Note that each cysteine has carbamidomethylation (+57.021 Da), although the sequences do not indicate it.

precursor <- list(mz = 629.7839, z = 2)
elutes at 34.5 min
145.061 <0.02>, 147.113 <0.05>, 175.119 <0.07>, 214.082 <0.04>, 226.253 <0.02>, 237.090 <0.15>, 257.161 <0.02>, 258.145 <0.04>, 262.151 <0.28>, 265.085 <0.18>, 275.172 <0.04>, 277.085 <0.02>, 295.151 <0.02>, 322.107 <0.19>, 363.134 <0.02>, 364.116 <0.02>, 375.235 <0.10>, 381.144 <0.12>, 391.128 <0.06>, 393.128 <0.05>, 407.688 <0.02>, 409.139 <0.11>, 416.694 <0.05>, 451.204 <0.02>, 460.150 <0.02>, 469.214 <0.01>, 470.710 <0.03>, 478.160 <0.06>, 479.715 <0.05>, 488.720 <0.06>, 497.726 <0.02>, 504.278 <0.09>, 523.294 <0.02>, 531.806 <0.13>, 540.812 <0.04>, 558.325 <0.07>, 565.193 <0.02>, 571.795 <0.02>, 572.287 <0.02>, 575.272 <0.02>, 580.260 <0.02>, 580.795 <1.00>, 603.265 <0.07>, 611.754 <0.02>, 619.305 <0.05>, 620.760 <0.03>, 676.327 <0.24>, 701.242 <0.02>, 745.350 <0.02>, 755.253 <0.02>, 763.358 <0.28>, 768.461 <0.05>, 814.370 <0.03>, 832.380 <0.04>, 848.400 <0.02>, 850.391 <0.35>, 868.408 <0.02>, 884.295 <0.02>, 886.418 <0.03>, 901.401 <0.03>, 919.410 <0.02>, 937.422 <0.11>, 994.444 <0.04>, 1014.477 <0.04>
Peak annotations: 147.113 [y1 +K] | 275.172 [y2 +Q] | 558.325 [y5 +PSV] | 768.461 [y7 +PL] | 701.242 [b5] | 257.161 [y2-H2O] | 258.145 [y2-NH3] | 393.128 [b3-H3PO4] | 603.265 [b5-H3PO4] | 886.418 [b8-H3PO4] | 1014.477 [b9-H3PO4] | 580.795 [precursor-H3PO4^2+]
Matches:
1. S[Phospho]RS[Phospho]PLPSVQK (prob. 90%)
Elemental formula: C47H85N15O21P2; Backbone bonds with an ion: 4 of 9; Observed mass: 1257.553 Da

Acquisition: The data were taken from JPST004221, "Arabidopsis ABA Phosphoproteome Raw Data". Biological source: Arabidopsis thaliana. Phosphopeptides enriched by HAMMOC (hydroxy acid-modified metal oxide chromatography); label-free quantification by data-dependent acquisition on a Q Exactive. Recorded for this sample: strain: Col-0; genotype: wild type; material: shoot; treatment: abscisic acid (ABA); dose: 50 µM; time: 90 min; extract: phosphopeptide enrichment (HAMMOC). Proteolytic enzyme: trypsin. Spectra were recorded on Q Exactive using HCD fragmentation.